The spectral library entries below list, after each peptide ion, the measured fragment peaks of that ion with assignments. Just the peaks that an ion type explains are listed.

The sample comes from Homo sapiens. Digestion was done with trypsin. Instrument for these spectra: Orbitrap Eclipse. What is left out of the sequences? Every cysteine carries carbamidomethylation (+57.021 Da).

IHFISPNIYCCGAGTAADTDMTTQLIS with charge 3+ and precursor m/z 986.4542
<pre>
m=199.180 h=11 LI-CO internal
m=219.134 h=35 y2
m=227.175 h=18 LI internal
m=230.113 h=21 TQ internal
m=251.150 h=12 b2
m=313.151 h=9 TTQ-H2O internal
m=331.161 h=9 TTQ internal
m=343.198 h=10 TQL internal
m=398.219 h=23 b3
m=461.761 h=20 b8²⁺
m=511.303 h=19 b4
m=543.292 h=11 b9²⁺
m=598.335 h=18 b5
m=767.352 h=26 b13²⁺
m=767.853 h=29 b13²⁺ isotope
m=795.863 h=12 b14²⁺
m=809.430 h=29 b7
m=846.386 h=23 b15²⁺
m=881.906 h=13 b16²⁺
m=882.406 h=21 b16²⁺ isotope
m=917.424 h=20 b17²⁺
m=922.513 h=80 b8
m=1074.469 h=17 b20-NH3²⁺
m=1082.974 h=19 b20²⁺
m=1083.475 h=38 b20²⁺ isotope
m=1085.577 h=35 b9
m=1139.989 h=12 b21-NH3²⁺
m=1148.494 h=11 b21²⁺
m=1148.995 h=28 b21²⁺ isotope
m=1190.515 h=17 b22-NH3²⁺
m=1199.017 h=14 b22²⁺
m=1240.536 h=16 b23-H2O²⁺
m=1245.607 h=13 b10
m=1246.610 h=15 b10 isotope
m=1304.567 h=14 b24-H2O²⁺
m=1305.067 h=27 b24-NH3²⁺
m=1313.570 h=21 b24²⁺
m=1361.608 h=23 b25-NH3²⁺
m=1370.112 h=34 b25²⁺
m=1370.614 h=100 b25²⁺ isotope
m=1533.699 h=12 b13
</pre>
Match confidence: high

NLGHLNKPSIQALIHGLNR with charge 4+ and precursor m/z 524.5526
<pre>
m=195.088 h=13 GH internal
m=200.139 h=66 a2
m=228.134 h=23 b2
m=298.667 h=37 y5²⁺
m=308.172 h=9 LGH internal
m=422.215 h=14 b4
m=440.258 h=38 y12³⁺
m=459.267 h=69 y4
m=467.771 h=23 y17⁴⁺
m=468.021 h=27 y17⁴⁺ isotope
m=496.042 h=13 y18⁴⁺
m=496.292 h=21 y18⁴⁺ isotope
m=496.543 h=15 y18⁴⁺ 2nd isotope
m=520.050 h=9 p-H2O⁴⁺
m=520.297 h=63 p-NH3⁴⁺
m=520.547 h=70 p-NH3⁴⁺ isotope
m=546.314 h=9 b15³⁺
m=558.665 h=13 y15³⁺
m=558.999 h=18 y15³⁺ isotope
m=567.841 h=9 y10²⁺
m=596.326 h=59 y5
m=604.351 h=17 y16³⁺
m=604.686 h=23 y16³⁺ isotope
m=611.357 h=22 y11²⁺
m=623.359 h=100 y17³⁺
m=637.354 h=11 b12²⁺
m=659.883 h=52 y12²⁺
m=693.897 h=14 b13²⁺
m=709.410 h=22 y6
m=777.436 h=13 b7
m=822.494 h=11 y7
m=837.494 h=11 y15²⁺
m=893.531 h=15 y8
m=1021.589 h=9 y9
</pre>
Match confidence: high